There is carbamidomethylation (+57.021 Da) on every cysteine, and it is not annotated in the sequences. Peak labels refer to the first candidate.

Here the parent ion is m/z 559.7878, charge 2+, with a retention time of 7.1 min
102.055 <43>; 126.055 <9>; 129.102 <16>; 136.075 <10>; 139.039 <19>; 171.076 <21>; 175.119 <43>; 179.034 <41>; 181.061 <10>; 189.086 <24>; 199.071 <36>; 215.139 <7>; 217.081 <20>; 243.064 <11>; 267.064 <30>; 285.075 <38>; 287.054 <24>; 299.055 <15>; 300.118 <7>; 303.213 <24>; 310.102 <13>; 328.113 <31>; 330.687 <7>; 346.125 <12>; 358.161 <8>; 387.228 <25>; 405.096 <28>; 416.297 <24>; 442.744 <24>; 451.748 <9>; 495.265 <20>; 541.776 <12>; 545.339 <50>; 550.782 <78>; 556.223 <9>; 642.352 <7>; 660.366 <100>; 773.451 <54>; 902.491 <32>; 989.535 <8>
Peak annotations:
ion	m/z
y1 +R	175.119
y2 +K	303.213
y3 +I	416.297
y4 +E	545.339
y5 +D	660.366
y5^2+	330.687
y6 +L	773.451
y6^2+	387.228
y7 +E	902.491
y7^2+	451.748
y8^2+ +S	495.265
b2 +ES	217.081
b3 +E	346.125
y5-H2O	642.352
y7-H2O^2+	442.744
b2-H2O	199.071
b3-H2O	328.113
b5-H2O	556.223
a1	102.055
a2	189.086
precursor-H2O^2+	550.782
internal ELD	358.161
Top candidate: ESELDEIKR
Assignment confidence: 99%
Elemental formula: C46H79N13O19; Mass error: -0.4 ppm; Intensity explained: 68%; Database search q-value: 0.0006; Protein: Myosin-2 heavy chain (mhcA, P08799); Protein positions: 1345-1353; Taxon: Dictyostelium discoideum; Order not fixed by the main ion series: none

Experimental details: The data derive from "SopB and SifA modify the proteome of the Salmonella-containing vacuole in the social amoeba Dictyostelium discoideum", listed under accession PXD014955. Species in the dataset: Dictyostelium discoideum and Salmonella enterica subsp. enterica serovar Typhimurium str. 14028S. Vacuole-enriched fractions run on NuPAGE 4-12% gel, each lane cut into 10 slices, reduced, alkylated, in-gel trypsin digestion, C18 desalting; nano-LC (EASY-nLC 1000, 15 cm C18, 30 min gradient) on Q Exactive Plus, DDA top-10 HCD. Recorded for this sample: fraction: gel slice 2. The digest was prepared with trypsin. Fragmentation by HCD.